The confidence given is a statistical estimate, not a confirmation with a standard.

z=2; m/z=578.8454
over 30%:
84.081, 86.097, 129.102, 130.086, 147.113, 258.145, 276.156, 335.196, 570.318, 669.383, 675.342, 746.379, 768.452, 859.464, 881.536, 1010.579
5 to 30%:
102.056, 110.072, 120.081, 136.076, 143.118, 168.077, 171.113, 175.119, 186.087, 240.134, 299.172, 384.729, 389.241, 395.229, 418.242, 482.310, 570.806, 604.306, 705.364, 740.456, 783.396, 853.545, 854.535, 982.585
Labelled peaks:
m/z 147.11: y1
m/z 276.16: y2
m/z 389.24: y3
m/z 669.38: b5
m/z 335.20: b5^2+
m/z 768.45: b6
m/z 384.73: b6^2+
m/z 881.54: b7
m/z 1010.58: b8
m/z 129.10: y1-18
m/z 130.09: y1-17
m/z 258.15: y2-18
m/z 740.46: a6
m/z 853.55: a7
m/z 982.59: a8
m/z 84.08: immonium K-17
m/z 86.10: immonium L/I
m/z 102.06: immonium E
Potential peptides:
1. WRVVQVLEK	very strong, 99%
Modifications: none | Monoisotopic mass: 1155.6764 Da | Protein match: Small ribosomal subunit protein uS17 (rpsQ, Q0RRR2) | Taxon: Frankia alni | Observed mass: 1155.676 Da
Looks chimeric with: QGLLAAADAATR, charge 2, m/z 579.32; its peaks: y1 175.12, b2 186.09, b3 299.17, y4 418.24, y6 604.31, y7 675.34, y8 746.38, y9 859.46

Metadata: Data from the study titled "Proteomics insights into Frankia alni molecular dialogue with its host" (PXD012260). The sample comes from Frankia alni ACN14a. Experimental condition: strain: ACN14a. Digested with trypsin. MS instrument: Q Exactive.